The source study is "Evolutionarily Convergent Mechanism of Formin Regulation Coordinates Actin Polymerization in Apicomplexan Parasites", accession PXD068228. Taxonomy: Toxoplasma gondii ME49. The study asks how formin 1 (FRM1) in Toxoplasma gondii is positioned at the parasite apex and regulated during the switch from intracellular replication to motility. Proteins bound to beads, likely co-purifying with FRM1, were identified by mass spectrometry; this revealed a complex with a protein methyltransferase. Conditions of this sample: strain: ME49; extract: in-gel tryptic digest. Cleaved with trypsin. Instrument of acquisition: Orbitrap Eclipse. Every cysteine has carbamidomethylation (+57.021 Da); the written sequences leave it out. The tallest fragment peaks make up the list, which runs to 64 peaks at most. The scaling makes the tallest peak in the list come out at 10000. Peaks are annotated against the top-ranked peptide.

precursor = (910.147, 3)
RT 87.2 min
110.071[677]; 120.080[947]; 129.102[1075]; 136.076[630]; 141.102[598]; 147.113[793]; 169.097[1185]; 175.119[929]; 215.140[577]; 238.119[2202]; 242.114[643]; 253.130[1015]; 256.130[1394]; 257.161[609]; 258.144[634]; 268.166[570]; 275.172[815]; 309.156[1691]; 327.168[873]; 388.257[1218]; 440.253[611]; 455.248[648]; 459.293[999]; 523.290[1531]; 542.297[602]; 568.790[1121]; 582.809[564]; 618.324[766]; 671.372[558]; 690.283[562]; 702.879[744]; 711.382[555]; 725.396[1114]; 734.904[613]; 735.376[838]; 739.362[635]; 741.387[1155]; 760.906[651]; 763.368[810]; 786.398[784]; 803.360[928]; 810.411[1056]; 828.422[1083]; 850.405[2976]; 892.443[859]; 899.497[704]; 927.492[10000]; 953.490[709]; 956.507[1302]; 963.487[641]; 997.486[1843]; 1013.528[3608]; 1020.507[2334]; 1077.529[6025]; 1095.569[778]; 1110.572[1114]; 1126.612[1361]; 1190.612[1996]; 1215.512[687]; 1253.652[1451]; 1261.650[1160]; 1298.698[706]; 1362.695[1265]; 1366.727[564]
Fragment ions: 129.102 -> y1-H2O+; 141.102 -> internal PA-CO; 147.113 -> y1+; 169.097 -> internal PA; 215.140 -> internal LT; 238.119 -> internal PAS-H2O; 256.130 -> internal PAS; 257.161 -> y2-H2O+; 258.144 -> y2-NH3+; 268.166 -> internal VPA; 275.172 -> y2+; 327.168 -> b8-NH3++; 388.257 -> y3+; 440.253 -> internal PASAL; 455.248 -> b11-H2O++; 459.293 -> y4+; 542.297 -> b6+; 582.809 -> b14-H2O++; 618.324 -> b15-H2O++; 671.372 -> y6-CH4SO+; 725.396 -> b17-H2O++; 735.376 -> y6+; 741.387 -> b9+; 760.906 -> b18-H2O++; 786.398 -> y7-CH4SO+; 810.411 -> b10-H2O+; 828.422 -> b10+; 850.405 -> y7+; 899.497 -> a11+; 927.492 -> b11+; 956.507 -> y9-CH4SO+; 963.487 -> y8+; 1013.528 -> y10-CH4SO+; 1020.507 -> y9+; 1077.529 -> y10+; 1126.612 -> y11-CH4SO+; 1190.612 -> y11+; 1253.652 -> b15+; 1261.650 -> y12+; 1298.698 -> y13-CH4SO+; 1362.695 -> y13+; 1366.727 -> b16+
Sequence: KPASASAGASVPASALTALGGLDM(ox)EALQK 99%
Mods: oxidation on M24 | Elemental formula: C116H198N32O41S | Intensity explained: 75% | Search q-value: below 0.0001 | Protein: non-specific serine/threonine protein kinase (TGME49_313180, S8GC60) | Residues: 447-475 | Observed mass: 2727.419 Da | Stretches of unproven order: K1-S6, A7-A9, P12-A15, M24-E25